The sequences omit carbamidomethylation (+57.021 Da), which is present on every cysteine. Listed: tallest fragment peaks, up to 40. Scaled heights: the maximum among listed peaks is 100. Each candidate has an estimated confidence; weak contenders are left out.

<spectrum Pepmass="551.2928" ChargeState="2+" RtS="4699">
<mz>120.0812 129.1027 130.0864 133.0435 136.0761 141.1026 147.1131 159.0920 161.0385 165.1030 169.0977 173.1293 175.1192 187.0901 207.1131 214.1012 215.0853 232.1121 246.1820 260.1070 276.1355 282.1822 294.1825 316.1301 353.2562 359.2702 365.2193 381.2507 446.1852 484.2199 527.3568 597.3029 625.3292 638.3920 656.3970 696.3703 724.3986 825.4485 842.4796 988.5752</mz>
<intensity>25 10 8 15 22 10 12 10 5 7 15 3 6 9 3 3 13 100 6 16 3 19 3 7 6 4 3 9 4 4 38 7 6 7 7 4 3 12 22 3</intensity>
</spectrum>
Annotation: y1 at 147.11, y2 at 246.18, y3 at 359.27, y5 at 527.36, y6 at 656.40, y7 at 842.48, b2 at 260.11, b3 at 446.19, y1-H2O at 129.10, y1-NH3 at 130.09, y6-H2O at 638.39, y7-NH3 at 825.45, a1 at 133.04, a2 at 232.11, int. PA-CO at 141.10, int. PA at 169.10, int. PAL at 282.18, int. WE at 316.13, int. PALV at 381.25, int. WEPA at 484.22, imm(W) at 159.09
Peptide: CVWEPALVK 0.99
Mods: only the fixed ones; Elemental formula: C51H80N12O13S; Precursor mass error: +2.0 ppm; Cleavages seen: 6 of 8; Protein's organism: Bombyx mori; Measured neutral mass: 1100.571 Da

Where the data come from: Sample: Bombyx mori. Conditions of this sample: material: whole animal; time: pupa, day 3 post-pupation; stage: pupa. Proteins were digested with trypsin. How were the spectra acquired? On Orbitrap Exploris 480, using HCD.